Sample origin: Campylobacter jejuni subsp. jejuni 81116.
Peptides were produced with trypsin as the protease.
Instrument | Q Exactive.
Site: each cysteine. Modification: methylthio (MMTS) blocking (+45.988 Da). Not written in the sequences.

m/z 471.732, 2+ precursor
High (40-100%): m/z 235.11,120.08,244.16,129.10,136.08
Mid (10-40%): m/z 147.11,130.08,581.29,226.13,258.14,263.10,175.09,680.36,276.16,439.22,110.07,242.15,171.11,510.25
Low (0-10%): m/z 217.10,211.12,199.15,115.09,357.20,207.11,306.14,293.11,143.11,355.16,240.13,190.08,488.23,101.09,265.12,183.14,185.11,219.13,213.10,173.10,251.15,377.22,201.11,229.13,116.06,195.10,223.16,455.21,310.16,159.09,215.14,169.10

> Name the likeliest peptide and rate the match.
#1 DFVAAYEK [almost certain, 99%]

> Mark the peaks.
120.08 (immonium F), 136.08 (immonium Y), 147.11 (y1), 235.11 (a2), 258.14 (y2-H2O), 263.10 (b2), 265.12 (internal YE-CO), 276.16 (y2), 293.11 (internal YE), 306.14 (internal AAY), 439.22 (y3), 510.25 (y4), 581.29 (y5), 680.36 (y6)

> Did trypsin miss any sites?
Count: 0.